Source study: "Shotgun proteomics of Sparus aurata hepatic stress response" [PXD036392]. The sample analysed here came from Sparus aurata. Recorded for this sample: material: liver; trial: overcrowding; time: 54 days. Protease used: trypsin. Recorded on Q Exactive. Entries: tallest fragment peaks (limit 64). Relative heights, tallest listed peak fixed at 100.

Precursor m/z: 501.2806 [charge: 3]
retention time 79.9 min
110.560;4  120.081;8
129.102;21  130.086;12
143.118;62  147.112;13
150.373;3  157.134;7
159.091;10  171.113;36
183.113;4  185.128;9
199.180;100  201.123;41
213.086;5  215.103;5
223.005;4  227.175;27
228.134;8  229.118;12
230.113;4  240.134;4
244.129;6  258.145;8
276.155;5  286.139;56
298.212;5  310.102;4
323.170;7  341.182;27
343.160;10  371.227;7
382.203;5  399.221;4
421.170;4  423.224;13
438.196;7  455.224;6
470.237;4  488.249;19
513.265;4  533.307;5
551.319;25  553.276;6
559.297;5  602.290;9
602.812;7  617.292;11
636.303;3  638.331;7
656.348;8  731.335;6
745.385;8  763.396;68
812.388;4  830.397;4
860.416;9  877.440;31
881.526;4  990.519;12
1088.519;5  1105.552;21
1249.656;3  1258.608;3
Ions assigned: Imm-F at 120.081, y1-18 at 129.102, y1-17 at 130.086, int AV-28 at 143.118, y1 at 147.112, int IA-28 at 157.134, int AV at 171.113, int IA at 185.128, a2 at 199.180, int DI-28 at 201.123, int PD at 213.086, int VD at 215.103, b2 at 227.175, int IN at 228.134, int DI at 229.118, int DK at 244.129, y2-18 at 258.145, y2 at 276.155, int AVD at 286.139, b3 at 298.212, int PDK at 341.182, int DIN at 343.160, y6^2 at 382.203, int IAVD at 399.221, y3 at 423.224, int NPDK at 455.224, int PDKF at 488.249, y4-18 at 533.307, y4 at 551.319, y9^2 at 553.276, y10^2 at 602.812, int PDKFE at 617.292, y11^2 at 638.331, y6-18 at 745.385, y6 at 763.396, y7-17 at 860.416, y7 at 877.440, y8 at 990.519, y9-17 at 1088.519, y9 at 1105.552
Suggested sequence: IIAVDINPDKFEK
Certainty: near certain, 99%
Other contenders: none found
Mods: none; Molecular formula: C69H112N16O21; Share of listed intensity explained: 86%; Backbone bonds with an ion: 10 of 12; Measured neutral mass: 1500.820 Da; Order not fixed by the main ion series: P8-D9